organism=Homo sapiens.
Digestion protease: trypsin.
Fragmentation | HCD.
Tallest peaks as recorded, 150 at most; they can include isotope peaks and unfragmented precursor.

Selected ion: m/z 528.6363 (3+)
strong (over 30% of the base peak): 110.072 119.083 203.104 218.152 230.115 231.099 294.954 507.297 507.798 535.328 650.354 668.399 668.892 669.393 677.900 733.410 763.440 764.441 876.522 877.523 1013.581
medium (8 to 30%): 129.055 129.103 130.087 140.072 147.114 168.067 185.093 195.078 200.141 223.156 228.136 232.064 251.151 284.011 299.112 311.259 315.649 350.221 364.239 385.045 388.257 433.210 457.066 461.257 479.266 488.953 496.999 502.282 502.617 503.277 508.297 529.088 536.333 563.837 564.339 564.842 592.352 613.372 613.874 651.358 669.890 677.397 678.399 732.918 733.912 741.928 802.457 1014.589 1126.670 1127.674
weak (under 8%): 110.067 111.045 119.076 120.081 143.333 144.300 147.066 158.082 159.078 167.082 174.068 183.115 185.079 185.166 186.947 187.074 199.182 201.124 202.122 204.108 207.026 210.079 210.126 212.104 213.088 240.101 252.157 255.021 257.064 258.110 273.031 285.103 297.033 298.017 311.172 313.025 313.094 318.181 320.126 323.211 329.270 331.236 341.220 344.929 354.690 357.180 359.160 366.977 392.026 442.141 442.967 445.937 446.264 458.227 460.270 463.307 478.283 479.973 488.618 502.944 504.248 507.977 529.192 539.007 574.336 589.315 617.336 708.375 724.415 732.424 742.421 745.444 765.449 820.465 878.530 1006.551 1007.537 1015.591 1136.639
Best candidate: TQQ(deam)VIHIIDFGLAK
Est. probability: 80%
Not ruled out: TQ(deam)QVIHIIDFGLAK 20%
Protein: Casein kinase I isoform gamma-3 (CSNK1G3, Q9Y6M4) | Location: 177-190 | Organism: Homo sapiens | Precursor neutral mass: 1582.887 Da
Fragment assignments (top candidate):
763.440,y7
668.892,y12-H2O^2+
876.522,y8
507.297,y9^2+
535.328,y5
669.393,y12-H2O^2+ iso1
1013.581,y9
650.354,y6
677.900,y12^2+
507.798,y9^2+ iso1
230.115,b2
218.152,y2
877.523,y8 iso1
733.410,y13-NH3^2+
110.072,imm. H
764.441,y7 iso1
200.141,y2-H2O
147.114,y1
251.151,int IH
732.918,y13-H2O^2+
129.103,y1-H2O
1014.589,y9 iso1
563.837,y10^2+
733.912,y13-NH3^2+ iso1
536.333,y5 iso1
678.399,y12^2+ iso1
669.890,y12-H2O^2+ iso2
130.087,y1-NH3
613.372,y11^2+
388.257,y4
651.358,y6 iso1
1126.670,y10
564.339,y10^2+ iso1
613.874,y11^2+ iso1
741.928,y13^2+
479.266,int Q(deam)VIH
350.221,int VIH
508.297,y9^2+ iso2
1127.674,y10 iso1
564.842,y10^2+ iso2
223.156,int IH-CO
433.210,int IDFG
364.239,int IHI
212.104,b2-H2O
458.227,b4
708.375,b6
331.236,y3
1015.591,y9 iso2
878.530,y8 iso2
213.088,b2-NH3
320.126,int DFG
359.160,b3
258.110,int QQ(deam)
357.180,int QQ(deam)V
201.124,y2-NH3
765.449,y7 iso2
120.081,imm. F
463.307,int VIHI
318.181,int FGL
354.690,b6^2+
252.157,int IH iso1
202.122,a2